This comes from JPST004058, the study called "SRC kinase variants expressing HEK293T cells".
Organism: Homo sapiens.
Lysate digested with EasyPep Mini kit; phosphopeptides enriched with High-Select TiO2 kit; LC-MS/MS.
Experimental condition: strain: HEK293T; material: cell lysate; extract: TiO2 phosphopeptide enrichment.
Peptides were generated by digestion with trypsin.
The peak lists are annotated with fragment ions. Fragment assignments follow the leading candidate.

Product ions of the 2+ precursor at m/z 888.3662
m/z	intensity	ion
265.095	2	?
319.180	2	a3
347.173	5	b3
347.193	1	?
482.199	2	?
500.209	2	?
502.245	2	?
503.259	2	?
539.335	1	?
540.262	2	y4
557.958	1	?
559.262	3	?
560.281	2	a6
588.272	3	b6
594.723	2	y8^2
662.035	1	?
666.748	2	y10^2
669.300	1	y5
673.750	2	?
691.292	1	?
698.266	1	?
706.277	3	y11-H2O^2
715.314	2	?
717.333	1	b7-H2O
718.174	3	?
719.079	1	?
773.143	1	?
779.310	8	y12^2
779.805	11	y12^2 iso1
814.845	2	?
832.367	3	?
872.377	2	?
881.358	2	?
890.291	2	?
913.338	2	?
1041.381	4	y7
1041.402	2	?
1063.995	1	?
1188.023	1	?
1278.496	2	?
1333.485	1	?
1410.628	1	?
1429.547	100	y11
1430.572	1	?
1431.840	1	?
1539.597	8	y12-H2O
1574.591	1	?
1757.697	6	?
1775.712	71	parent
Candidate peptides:
#1 FAQPGSFEY(+79.97)EYAMR (98%)
Chemical formula: C78H107N18O26PS; Share of listed intensity explained: 79%; Cleavages seen: 7 of 13; Protein match: Non-POU domain-containing octamer-binding protein (NONO, Q15233); Taxon: Homo sapiens; Precursor neutral mass: 1774.718 Da; Order not fixed by the main ion series: F1-A2, G5-S6, E8-Y9, Y11-R14